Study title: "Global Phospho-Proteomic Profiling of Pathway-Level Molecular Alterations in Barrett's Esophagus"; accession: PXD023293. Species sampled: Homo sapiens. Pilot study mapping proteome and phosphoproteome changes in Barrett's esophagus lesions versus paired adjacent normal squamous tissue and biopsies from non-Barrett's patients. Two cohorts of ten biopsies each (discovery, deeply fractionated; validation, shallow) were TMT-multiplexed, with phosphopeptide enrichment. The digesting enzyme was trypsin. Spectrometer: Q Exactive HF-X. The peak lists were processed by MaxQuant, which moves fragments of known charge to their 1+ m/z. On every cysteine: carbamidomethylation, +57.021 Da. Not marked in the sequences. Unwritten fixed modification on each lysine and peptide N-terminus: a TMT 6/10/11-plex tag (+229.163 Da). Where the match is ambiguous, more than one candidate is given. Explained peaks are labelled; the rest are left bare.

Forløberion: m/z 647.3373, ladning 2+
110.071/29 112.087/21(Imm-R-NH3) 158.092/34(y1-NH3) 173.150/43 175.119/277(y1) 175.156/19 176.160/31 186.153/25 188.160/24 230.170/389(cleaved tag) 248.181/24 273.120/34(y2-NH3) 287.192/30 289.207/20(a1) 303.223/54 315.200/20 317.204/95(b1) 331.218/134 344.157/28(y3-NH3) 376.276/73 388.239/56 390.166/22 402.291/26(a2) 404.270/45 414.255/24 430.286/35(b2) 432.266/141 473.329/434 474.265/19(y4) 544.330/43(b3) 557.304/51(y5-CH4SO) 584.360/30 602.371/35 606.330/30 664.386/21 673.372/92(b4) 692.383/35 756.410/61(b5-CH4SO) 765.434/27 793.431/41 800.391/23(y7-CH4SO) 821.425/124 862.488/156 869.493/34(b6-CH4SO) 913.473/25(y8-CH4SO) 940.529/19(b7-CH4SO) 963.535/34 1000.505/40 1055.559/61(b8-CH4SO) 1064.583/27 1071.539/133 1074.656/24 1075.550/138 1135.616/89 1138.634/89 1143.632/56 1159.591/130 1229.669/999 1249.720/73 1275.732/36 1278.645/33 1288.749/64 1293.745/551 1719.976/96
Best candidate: SINEM(ox)LADR
Posterior probability: 0.90
Other contenders: n/a
Modifications: oxidation on M5 | Molecular formula: C50[13C]4H93N14[15N]O19S | Monoisotopic mass: 1292.6597 Da | Error: +0.2 ppm | Intensity explained: 24% | Bonds covered: 6 of 8 | Protein match: Protein-arginine deiminase type-1 (PADI1, Q9ULC6) | Protein positions: 526-534 | Organism: Homo sapiens | Order not shown by the fragments: L6-D8